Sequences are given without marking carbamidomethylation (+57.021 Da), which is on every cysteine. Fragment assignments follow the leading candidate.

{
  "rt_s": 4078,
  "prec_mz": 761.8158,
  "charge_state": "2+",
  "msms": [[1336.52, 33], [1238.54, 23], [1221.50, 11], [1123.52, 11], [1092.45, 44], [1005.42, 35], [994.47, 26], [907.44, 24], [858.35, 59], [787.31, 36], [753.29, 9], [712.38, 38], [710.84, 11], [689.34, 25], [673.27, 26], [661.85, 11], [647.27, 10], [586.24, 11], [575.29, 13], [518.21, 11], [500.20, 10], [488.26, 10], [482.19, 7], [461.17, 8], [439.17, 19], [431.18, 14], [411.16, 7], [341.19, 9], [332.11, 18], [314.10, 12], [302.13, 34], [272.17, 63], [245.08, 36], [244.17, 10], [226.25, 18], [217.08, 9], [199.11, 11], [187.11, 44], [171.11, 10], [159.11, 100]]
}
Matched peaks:
272.17  y2
439.17  y3
586.24  y4
673.27  y5
787.31  y6
858.35  y7
1005.42  y8
1092.45  y9
1221.50  y10
1336.52  y11
187.11  b2
302.13  b3
431.18  b4
518.21  b5
341.19  y3-98
488.26  y4-98
575.29  y5-98
689.34  y6-98
907.44  y8-98
994.47  y9-98
1123.52  y10-98
1238.54  y11-98
500.20  b5-18
647.27  b6-18
159.11  a2
217.08  ES internal
245.08  DE internal
314.10  DES-18 internal
332.11  DES internal
Shortlist:
1) SVDESFANSFS[Phospho]PR [0.99]
Modified residues: phosphorylation on S11; Molecular formula: C62H92N17O26P; Calculated monoisotopic mass: 1521.6137 Da; Error: +2.2 ppm; Intensity explained: 85%; Backbone bonds with an ion: 10 of 12; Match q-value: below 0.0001; Measured neutral mass: 1521.617 Da

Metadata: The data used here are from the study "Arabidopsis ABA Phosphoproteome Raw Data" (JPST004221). This one is from Arabidopsis thaliana. Sample details: strain: Col-0; genotype: wild type; material: root; treatment: abscisic acid (ABA); dose: 50 µM; time: 0 min; extract: phosphopeptide enrichment (HAMMOC). The digest was prepared with trypsin. The instrument in this experiment was Q Exactive; ions were fragmented by HCD.